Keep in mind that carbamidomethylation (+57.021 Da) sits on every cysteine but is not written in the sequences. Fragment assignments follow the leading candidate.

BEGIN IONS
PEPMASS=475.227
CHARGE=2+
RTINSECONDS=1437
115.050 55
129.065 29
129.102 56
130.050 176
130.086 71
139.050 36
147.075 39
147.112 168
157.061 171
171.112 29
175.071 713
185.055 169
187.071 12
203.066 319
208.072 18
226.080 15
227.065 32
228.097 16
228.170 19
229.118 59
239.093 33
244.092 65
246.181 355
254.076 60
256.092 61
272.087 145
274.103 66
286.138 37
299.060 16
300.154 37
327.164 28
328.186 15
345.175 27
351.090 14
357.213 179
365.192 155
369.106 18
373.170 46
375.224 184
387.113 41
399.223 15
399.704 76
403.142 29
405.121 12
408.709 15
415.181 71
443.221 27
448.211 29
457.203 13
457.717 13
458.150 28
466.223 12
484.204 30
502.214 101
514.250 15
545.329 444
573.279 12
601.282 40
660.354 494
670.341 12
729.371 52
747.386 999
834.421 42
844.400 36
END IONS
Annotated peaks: [(747.386, "y7"), (175.071, "a2"), (660.354, "y6"), (545.329, "y5"), (246.181, "y2"), (203.066, "b2"), (375.224, "y3"), (357.213, "y3-H2O"), (185.055, "b2-H2O"), (147.112, "y1"), (365.192, "y7-H2O(2+)"), (272.087, "b3-H2O"), (130.086, "y1-NH3"), (415.181, "internal DAVE"), (274.103, "internal SDA"), (256.092, "internal SDA-H2O"), (229.118, "internal VE"), (129.102, "y1-H2O"), (729.371, "y7-H2O"), (373.170, "internal SDAV"), (834.421, "y8"), (387.113, "b4-H2O"), (286.138, "internal DAV"), (300.154, "internal AVE"), (171.112, "internal AV"), (458.150, "b5-H2O"), (228.170, "y2-H2O"), (408.709, "y8-H2O(2+)"), (399.223, "internal AVEV"), (328.186, "internal VEV"), (466.223, "precursor-H2O(2+)"), (405.121, "b4"), (187.071, "internal DA")]
Peptide call: DSSDAVEVK
Conf.: secure, 99%
Bond coverage: 7 of 8; From protein: Brevican core protein (BCAN, Q96GW7); Protein positions: 145-153; Organism: Homo sapiens; Precursor neutral mass: 948.439 Da; Order not shown by the fragments: A5-V6

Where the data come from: Biological source: Homo sapiens. Note that fragmentation was by HCD.